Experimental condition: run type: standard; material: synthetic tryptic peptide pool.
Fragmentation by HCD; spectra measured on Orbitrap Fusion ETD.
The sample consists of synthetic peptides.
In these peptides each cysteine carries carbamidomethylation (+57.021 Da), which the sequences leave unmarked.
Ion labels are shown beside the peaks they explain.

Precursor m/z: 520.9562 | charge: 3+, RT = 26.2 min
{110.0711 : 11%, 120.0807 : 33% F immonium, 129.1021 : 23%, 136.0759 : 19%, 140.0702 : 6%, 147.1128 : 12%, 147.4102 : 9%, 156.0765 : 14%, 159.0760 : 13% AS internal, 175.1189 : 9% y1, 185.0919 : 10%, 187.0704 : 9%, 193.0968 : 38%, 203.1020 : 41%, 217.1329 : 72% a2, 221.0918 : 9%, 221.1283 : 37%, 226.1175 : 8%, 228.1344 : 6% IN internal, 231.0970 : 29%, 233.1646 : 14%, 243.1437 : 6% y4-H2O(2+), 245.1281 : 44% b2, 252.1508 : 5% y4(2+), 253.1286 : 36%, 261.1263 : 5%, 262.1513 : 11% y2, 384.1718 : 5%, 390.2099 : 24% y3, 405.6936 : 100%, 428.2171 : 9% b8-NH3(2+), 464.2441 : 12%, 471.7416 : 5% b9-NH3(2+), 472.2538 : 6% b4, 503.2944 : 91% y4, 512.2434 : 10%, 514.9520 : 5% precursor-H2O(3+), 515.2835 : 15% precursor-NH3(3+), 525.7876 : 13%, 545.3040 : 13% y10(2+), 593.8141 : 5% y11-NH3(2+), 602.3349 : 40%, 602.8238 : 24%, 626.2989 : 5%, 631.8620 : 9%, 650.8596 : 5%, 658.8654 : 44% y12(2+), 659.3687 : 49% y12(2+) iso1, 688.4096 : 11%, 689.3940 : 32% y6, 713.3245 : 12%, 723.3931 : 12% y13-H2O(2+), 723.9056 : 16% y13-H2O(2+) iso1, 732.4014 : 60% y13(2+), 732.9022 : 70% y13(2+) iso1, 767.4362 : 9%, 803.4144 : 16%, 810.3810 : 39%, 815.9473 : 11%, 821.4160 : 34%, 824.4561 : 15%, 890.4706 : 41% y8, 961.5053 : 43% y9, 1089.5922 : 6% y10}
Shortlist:
1. PFINKASNSVLQSR (99%)
PTMs: none
Formula: C68H113N21O21
Monoisotopic mass: 1559.8420 Da
Mass error: +3.1 ppm
Intensity explained: 51%
Cleavages seen: 10 of 13
Neutral mass: 1559.847 Da
Specificity: one end was not made by the enzyme
Residues whose order the peaks leave open: I3-N4, S7-N8, S9-V10